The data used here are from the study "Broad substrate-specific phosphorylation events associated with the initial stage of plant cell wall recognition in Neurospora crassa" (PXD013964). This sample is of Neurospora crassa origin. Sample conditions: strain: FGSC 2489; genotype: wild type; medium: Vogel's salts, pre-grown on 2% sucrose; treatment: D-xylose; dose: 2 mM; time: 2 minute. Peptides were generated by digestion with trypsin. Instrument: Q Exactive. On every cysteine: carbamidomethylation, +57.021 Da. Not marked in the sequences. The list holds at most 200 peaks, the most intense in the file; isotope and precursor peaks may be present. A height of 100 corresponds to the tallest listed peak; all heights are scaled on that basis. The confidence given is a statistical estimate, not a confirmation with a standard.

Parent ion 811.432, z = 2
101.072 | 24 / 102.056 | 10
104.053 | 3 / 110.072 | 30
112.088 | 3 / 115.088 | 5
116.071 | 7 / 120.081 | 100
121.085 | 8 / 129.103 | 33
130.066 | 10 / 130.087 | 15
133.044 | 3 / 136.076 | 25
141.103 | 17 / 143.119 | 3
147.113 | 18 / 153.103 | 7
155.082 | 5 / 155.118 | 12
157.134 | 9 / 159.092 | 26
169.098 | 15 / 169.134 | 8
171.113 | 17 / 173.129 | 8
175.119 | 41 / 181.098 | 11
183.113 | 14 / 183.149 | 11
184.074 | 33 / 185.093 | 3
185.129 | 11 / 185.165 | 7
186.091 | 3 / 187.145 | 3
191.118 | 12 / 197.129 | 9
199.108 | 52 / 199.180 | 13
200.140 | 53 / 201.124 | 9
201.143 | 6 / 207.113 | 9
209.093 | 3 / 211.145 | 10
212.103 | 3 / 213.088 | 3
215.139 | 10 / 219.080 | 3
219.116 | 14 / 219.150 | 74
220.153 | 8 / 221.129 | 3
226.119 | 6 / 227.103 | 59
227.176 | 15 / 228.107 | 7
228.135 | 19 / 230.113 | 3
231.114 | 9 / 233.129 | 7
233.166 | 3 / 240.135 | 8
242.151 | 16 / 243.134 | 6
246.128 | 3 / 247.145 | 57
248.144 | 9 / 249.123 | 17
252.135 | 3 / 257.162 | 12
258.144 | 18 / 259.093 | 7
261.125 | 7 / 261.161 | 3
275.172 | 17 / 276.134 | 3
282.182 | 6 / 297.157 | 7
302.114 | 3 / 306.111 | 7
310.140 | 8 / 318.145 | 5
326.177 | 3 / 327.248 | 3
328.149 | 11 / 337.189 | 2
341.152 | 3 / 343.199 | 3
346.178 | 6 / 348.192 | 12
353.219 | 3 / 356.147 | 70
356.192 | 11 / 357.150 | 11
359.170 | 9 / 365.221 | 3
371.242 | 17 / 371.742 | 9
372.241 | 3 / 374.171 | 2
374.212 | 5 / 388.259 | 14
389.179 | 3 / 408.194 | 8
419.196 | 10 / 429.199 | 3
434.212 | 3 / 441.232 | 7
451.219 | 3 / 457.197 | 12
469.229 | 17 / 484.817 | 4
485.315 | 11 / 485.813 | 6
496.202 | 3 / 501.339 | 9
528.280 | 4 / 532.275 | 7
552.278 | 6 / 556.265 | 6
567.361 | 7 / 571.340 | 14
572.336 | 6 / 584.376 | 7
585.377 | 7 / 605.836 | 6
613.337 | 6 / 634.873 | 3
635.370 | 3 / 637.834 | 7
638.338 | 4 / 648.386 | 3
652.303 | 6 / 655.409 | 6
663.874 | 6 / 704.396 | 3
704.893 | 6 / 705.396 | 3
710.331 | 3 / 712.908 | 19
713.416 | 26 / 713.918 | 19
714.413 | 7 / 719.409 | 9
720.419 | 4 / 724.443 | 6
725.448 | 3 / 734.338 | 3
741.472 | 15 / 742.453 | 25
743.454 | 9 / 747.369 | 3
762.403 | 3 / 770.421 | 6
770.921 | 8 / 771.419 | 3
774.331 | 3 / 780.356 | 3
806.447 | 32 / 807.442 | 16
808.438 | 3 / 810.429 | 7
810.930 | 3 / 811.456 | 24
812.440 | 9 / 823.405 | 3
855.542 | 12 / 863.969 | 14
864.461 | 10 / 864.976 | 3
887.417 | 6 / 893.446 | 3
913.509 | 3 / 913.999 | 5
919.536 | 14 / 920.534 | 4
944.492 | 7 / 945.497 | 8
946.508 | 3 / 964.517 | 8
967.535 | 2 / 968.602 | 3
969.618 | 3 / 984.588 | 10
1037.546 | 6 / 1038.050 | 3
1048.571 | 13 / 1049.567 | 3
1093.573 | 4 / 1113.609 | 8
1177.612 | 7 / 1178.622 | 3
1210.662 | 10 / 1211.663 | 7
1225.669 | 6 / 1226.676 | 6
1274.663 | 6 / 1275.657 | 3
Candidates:
1) VFTPEEISAM[+15.9949]ILQK: 99%
Mods: oxidation on M10; Chemical formula: C73H120N16O23S; Calculated monoisotopic mass: 1620.8433 Da; Cleavages seen: 12 of 13; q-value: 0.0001; Protein's organism: Neurospora crassa; Residues whose order the peaks leave open: V1-F2
Assignments: 120.081: Imm-F, 219.150: a2, 356.147: int PEE, 247.145: b2, 129.103: y1-18, 806.447: y7, 101.072: Imm-Q, 258.144: y2-17, 147.113: y1, 469.229: int PEEI, 275.172: y2, 130.087: y1-17, 388.259: y3, 919.536: y8, 1048.571: y9, 457.197: int TPEE, 348.192: b3, 257.162: y2-18, 328.149: int TPE, 357.150: int PEE 13C, 1210.662: y11-64, 102.056: Imm-E, 419.196: int ISAM[+15.9949], 501.339: y4, 719.409: y6, 121.085: Imm-F 13C, 1113.609: y10-64, 310.140: int TPE-18, 220.153: a2 13C, 306.111: int SAM[+15.9949], 1177.612: y10, 637.834: y11^2+, 584.376: y5-64, 1211.663: y11-64 13C, 1274.663: y11, 346.178: int FTP, 556.265: int PEEIS, 605.836: y11-64^2+, 374.212: int M[+15.9949]IL, 720.419: y6 13C, 920.534: y8 13C, 638.338: y11^2+ 13C, 1049.567: y9 13C, 104.053: Imm-M, 1178.622: y10 13C, 1275.657: y11 13C, 648.386: y5